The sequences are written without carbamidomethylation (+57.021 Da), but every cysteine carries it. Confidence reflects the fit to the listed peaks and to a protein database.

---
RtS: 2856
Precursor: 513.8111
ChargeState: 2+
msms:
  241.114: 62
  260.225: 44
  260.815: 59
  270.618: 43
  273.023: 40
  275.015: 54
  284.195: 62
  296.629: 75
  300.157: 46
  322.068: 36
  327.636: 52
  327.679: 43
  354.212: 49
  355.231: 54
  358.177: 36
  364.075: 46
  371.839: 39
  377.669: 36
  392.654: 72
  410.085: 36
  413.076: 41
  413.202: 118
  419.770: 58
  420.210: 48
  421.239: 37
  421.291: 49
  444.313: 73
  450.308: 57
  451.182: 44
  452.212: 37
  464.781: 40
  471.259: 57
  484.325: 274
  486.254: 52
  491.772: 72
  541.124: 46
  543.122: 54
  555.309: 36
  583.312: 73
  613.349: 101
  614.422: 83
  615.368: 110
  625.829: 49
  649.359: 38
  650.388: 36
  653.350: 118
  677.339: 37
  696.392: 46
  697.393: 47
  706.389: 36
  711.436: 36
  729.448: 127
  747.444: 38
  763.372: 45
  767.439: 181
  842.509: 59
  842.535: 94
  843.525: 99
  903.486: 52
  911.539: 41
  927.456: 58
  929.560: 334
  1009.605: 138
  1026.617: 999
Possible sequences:
  PSLDGLLALK: 0.99
Molecular formula: C47H83N11O14; Calculated monoisotopic mass: 1025.6121 Da; Explained intensity: 46%; Bonds covered: 7 of 9; From protein: YicC-family protein (CCNA_01752, A0A0H3C858); Position in protein: 104-113; Organism: Caulobacter vibrioides; Stretches of unproven order: G5-L6, L9-K10
Ion assignments: 444.313 (y4); 614.422 (y6); 729.448 (y7); 842.535 (y8); 929.560 (y9); 413.202 (b4); 583.312 (b6); 696.392 (b7); 767.439 (b8); 711.436 (y7-H2O); 911.539 (y9-H2O); 452.212 (b5-H2O); 555.309 (a6); 1026.617 (prec); 284.195 (int(GLL)); 355.231 (int(GLLA))

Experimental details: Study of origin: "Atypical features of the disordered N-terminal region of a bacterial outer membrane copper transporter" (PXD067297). In terms of species, the sample is from Caulobacter vibrioides NA1000. Periplasmic/OM extraction with Zwittergent, FASP digestion with trypsin or trypsin/Glu-C, nanoElute C18 column, timsTOF Pro PASEF, Mascot search. Recorded for this sample: strain: NA1000; medium: PYE. Protease: trypsin. Spectra were acquired on timsTOF Pro.